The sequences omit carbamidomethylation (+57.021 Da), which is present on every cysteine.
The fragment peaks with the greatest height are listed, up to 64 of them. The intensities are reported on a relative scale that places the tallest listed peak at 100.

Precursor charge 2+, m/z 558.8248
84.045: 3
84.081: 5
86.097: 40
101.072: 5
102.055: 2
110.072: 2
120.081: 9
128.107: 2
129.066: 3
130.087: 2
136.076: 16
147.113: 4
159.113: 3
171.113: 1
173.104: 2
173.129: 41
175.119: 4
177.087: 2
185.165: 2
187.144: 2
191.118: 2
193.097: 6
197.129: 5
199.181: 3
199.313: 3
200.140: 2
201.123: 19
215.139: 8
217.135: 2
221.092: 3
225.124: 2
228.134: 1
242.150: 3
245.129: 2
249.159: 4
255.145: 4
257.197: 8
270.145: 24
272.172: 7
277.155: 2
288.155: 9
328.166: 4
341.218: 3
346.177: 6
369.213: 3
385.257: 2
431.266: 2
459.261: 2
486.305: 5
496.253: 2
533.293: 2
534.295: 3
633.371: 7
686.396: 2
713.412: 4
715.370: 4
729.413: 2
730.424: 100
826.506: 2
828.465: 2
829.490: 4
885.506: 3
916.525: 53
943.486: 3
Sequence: TVSVPFTIPR 0.99
Mods: none | Chemical formula: C52H85N13O14 | Mass error: +1.0 ppm | Precursor neutral mass: 1115.635 Da | Order not fixed by the main ion series: T1-V2
Peaks accounted for:
730.424	y6
916.525	y8
173.129	a2
86.097	Imm-L/I
270.145	b3-H2O
201.123	b2
120.081	Imm-F
288.155	b3
215.139	int(TI)
633.371	y5
272.172	y2
346.177	int(PFT)
486.305	y4
197.129	int(VP)
829.490	y7
328.166	int(PFT-H2O)
255.145	y2-NH3
175.119	y1
369.213	b4-H2O
217.135	int(PF-CO)
459.261	int(PFTI)
245.129	int(PF)
187.144	int(TI-CO)
385.257	y3

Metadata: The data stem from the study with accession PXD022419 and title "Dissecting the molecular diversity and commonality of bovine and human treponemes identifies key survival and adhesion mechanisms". Recorded for this sample: organism: Treponema phagedenis; material: cell pellet. The protease used was trypsin. The mass spectrometer used for acquisition was Q Exactive.